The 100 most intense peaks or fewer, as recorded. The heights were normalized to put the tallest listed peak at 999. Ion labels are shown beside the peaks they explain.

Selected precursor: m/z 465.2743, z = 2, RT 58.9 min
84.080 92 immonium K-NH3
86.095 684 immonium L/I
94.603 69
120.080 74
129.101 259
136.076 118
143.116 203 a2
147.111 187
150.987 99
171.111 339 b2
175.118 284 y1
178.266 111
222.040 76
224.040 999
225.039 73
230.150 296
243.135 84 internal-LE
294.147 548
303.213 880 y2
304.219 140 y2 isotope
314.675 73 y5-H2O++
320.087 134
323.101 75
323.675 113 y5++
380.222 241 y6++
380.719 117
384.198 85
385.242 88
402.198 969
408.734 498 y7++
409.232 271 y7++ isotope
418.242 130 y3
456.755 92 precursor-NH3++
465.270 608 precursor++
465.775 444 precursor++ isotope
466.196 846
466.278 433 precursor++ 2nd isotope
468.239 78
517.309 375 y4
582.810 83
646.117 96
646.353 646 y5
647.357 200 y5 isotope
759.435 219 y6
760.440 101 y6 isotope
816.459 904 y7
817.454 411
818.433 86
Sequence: IGLEVDKR
How sure: 99%
Modified residues: none; Monoisotopic mass: 928.5342 Da; Precursor mass error: -0.1 ppm; Share of listed intensity explained: 57%; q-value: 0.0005

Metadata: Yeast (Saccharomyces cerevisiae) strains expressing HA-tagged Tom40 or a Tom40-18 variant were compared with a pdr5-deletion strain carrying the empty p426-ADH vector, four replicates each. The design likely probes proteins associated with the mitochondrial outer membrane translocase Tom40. Conditions of this sample: organism: Saccharomyces cerevisiae. Peptides were produced with trypsin as the protease. Tandem mass spectra were obtained by HCD.